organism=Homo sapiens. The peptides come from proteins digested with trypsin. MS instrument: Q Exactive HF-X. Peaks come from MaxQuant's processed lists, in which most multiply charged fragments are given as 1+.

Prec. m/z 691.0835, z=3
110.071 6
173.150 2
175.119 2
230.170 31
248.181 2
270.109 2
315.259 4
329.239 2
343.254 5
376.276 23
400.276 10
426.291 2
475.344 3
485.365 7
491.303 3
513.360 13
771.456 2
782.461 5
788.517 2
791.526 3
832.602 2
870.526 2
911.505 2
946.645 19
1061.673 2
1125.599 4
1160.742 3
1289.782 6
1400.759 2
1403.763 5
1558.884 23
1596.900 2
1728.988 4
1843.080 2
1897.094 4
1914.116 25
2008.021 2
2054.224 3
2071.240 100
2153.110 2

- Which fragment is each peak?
  376.276 y1
475.344 y2
832.602 y3
946.645 y4
1061.673 y5
1160.742 y6
1289.782 y7
1558.884 y10
1728.988 y12
343.254 b1
400.276 b2
513.360 b3
782.461 b6
911.505 b7
1125.599 b9
1596.900 b11
315.259 a1
485.365 a3
2071.240 parent
270.109 internal-PGD
230.170 intact tag

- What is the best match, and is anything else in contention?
  (tmt)-LGLPGDEVDNK(tmt)VK(tmt) [firm]

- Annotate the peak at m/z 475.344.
  The peak at m/z 475.344 is y2: the last 2 residues (VK), charge 1+.